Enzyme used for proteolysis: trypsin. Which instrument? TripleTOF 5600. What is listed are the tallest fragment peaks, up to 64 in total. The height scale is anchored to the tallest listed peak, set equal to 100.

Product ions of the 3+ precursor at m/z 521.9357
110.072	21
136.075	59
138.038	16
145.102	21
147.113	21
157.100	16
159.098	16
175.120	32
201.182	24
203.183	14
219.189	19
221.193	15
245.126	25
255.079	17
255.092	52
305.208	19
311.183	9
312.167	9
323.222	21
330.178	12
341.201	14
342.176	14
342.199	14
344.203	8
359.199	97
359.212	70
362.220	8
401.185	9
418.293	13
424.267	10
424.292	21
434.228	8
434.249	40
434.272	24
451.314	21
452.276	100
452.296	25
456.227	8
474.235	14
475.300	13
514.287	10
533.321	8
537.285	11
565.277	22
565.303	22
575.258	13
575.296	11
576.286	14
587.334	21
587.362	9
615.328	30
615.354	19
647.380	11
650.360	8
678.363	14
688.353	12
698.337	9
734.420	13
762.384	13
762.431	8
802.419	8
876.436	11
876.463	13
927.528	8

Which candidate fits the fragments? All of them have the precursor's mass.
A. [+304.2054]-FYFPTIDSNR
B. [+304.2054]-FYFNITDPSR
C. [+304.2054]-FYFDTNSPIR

Answer B: [+304.2054]-FYFNITDPSR. The b and y ions that match come to 5 for A, 10 for B and 6 for C.

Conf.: 99%
Ions assigned: 175.120 -> y1, 359.199 -> y3, 474.235 -> y4, 575.296 -> y5, 688.353 -> y6, 802.419 -> y7, 452.276 -> b1, 615.354 -> b2, 762.431 -> b3, 876.463 -> b4, 245.126 -> y2-NH3, 341.201 -> y3-H2O, 342.176 -> y3-NH3, 456.227 -> y4-H2O, 424.292 -> a1, 587.362 -> a2, 734.420 -> a3, 136.075 -> imm. Y